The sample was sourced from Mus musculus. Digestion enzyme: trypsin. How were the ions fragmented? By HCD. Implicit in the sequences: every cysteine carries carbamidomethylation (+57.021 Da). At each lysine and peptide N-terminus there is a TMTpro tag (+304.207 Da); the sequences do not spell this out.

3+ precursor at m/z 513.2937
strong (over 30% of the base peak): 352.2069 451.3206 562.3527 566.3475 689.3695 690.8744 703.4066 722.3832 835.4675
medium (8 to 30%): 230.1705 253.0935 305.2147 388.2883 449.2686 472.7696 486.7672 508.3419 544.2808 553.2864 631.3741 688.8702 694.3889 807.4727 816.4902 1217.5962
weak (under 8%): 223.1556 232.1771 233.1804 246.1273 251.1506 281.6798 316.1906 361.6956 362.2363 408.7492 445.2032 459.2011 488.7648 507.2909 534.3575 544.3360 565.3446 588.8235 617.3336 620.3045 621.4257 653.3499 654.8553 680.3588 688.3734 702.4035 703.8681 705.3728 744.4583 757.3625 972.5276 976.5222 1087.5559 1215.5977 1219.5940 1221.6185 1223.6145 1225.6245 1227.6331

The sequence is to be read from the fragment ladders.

The precursor appears at m/z 513.2937 with charge 3+; its neutral mass is 1536.859 Da.

y ions, from the C-terminus, starting at water plus a proton (19.018):
y1 451.3206: +432.3028 = K(+304.21)
y2 566.3475: +115.0269 = D
y3 703.4066: +137.0591 = H
y4 816.4902: +113.0836 = L/I
y5 976.5222: +160.0320 = C(+57.02)
Between the last y ion and the whole peptide (MH+): 561.34 = possibly R + T, after taking off the terminal +304.21 (order not shown)

From a start of one proton (1.007), the b ions read from the N-terminal end:
b1 362.2363: +361.2290 = G with the terminal +304.21
b2 449.2686: +87.0323 = S
b3 562.3527: +113.0841 = L/I
b4 722.3832: +160.0305 = C(+57.02)
b5 835.4675: +113.0843 = L/I
b6 972.5276: +137.0601 = H
b7 1087.5559: +115.0283 = D
What is left from the last b ion to MH+ less water: 432.30 = K(+304.21)

Peptide matched to the spectrum: GSICLHDK, computed mass 1536.858 Da. The mass differences alone cannot distinguish L from I.

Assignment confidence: secure, 99%
Peak assignments: 223.1556 (LH-CO internal) | 251.1506 (LH internal) | 253.0935 (HD internal) | 305.2147 (cleaved tag) | 352.2069 (y3(2+)) | 362.2363 (b1) | 408.7492 (y4(2+)) | 449.2686 (b2) | 451.3206 (y1) | 486.7672 (b6(2+)) | 488.7648 (y5(2+)) | 507.2909 (precursor-H2O(3+)) | 534.3575 (a3) | 544.2808 (b7(2+)) | 562.3527 (b3) | 566.3475 (y2) | 588.8235 (y7(2+)) | 694.3889 (a4) | 703.4066 (y3) | 722.3832 (b4) | 807.4727 (a5) | 816.4902 (y4) | 835.4675 (b5) | 972.5276 (b6) | 976.5222 (y5) | 1087.5559 (b7)